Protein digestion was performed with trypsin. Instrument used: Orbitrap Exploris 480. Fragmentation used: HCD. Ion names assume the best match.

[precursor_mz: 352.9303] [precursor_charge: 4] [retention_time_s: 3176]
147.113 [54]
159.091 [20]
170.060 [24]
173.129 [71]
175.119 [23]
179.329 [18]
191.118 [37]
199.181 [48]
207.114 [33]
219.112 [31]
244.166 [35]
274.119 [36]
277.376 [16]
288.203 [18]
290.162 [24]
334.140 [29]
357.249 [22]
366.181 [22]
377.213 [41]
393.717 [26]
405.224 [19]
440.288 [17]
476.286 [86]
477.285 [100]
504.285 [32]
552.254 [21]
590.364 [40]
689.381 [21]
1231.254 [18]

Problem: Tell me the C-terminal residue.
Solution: Lysine, symbol K.

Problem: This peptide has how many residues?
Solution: Residue count: 12.

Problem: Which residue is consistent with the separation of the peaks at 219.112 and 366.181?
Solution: For a gap of 147.069, the match is phenylalanine (F), with residue mass 147.068.

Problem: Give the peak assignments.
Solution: y_1 147.113 | y_5 689.381 | y_6++ 393.717 | b_2 219.112 | b_3 366.181 | b_5 552.254 | a_2 191.118 | int. FAD 334.140

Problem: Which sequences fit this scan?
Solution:
- FAFADAPNHYKK, near certain